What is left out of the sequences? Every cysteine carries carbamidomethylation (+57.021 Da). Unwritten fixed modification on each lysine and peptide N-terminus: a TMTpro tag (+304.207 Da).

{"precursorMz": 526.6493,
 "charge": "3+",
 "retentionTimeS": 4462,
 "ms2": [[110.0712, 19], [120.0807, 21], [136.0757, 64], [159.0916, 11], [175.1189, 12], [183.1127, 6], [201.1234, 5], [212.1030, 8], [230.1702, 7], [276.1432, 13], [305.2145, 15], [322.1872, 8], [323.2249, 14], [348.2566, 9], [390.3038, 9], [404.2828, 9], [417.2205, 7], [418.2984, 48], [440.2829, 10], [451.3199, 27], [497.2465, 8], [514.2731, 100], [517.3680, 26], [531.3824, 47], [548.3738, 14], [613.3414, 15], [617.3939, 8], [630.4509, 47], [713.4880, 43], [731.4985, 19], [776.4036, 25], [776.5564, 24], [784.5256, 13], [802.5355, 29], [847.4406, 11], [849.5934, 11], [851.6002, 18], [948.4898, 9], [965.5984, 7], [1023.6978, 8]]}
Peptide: ILVTAYVPNAGR
Estimated confidence: firm
Modifications: only the fixed ones | Chemical formula: C66[13C]7H121N17[15N]2O19 | Monoisotopic mass: 1576.9262 Da | Explained intensity: 68% | Cleavages seen: 9 of 11 | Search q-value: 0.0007 | Specificity: one end was not made by the enzyme | Stretches of unproven order: N9-G11
Peak labels: immonium Y = 136.0757, y1 = 175.1189, VT-H2O internal = 183.1127, VT internal = 201.1234, PN internal = 212.1030, tag ion = 305.2145, a1 = 390.3038, y4 = 417.2205, b1 = 418.2984, y5-NH3 = 497.2465, y5 = 514.2731, b2 = 531.3824, y6 = 613.3414, b3 = 630.4509, b4-H2O = 713.4880, b4 = 731.4985, y7 = 776.4036, b5-H2O = 784.5256, b5 = 802.5355, y8 = 847.4406, y9 = 948.4898, b6 = 965.5984

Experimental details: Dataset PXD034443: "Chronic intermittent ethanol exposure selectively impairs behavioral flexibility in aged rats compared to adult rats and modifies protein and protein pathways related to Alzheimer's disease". The sample originates from Rattus norvegicus. Proteins were subjected to digestion with trypsin. The experiment used Q Exactive HF as its mass spectrometer.